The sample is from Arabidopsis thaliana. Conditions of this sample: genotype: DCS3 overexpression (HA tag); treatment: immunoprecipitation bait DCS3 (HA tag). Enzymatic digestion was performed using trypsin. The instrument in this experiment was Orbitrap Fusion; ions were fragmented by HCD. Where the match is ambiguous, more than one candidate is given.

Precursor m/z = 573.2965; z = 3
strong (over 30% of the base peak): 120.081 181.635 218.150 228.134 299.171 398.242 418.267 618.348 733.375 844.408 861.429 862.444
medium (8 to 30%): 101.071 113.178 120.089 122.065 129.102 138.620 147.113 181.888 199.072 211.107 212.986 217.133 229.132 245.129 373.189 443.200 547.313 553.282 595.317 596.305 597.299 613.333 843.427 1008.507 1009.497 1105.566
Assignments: 733.375 (y(7)) | 299.171 (b(3)) | 228.134 (b(2)) | 120.081 (immonium F) | 844.408 (y(8)-NH3) | 618.348 (y(6)) | 861.429 (y(8)) | 418.267 (y(4)) | 218.150 (y(2)) | 398.242 (b(4)) | 217.133 (internal PF-CO) | 547.313 (y(5)) | 595.317 (b(6)-H2O) | 373.189 (internal PFQ) | 1105.566 (y(10)) | 1008.507 (y(9)) | 211.107 (b(2)-NH3) | 843.427 (y(8)-H2O) | 129.102 (y(1)-H2O) | 613.333 (b(6)) | 553.282 (y(10)^2) | 245.129 (internal PF) | 596.305 (b(6)-NH3) | 147.113 (y(1)) | 101.071 (immonium Q)
What it could be: {"LNAVQSPFQDAESIAK": 0.99}
Modified residues: none; Molecular formula: C75H120N20O26; Monoisotopic mass: 1716.8683 Da; Error: -0.3 ppm; Explained intensity: 79%; Backbone bonds with an ion: 12 of 15; Measured neutral mass: 1716.868 Da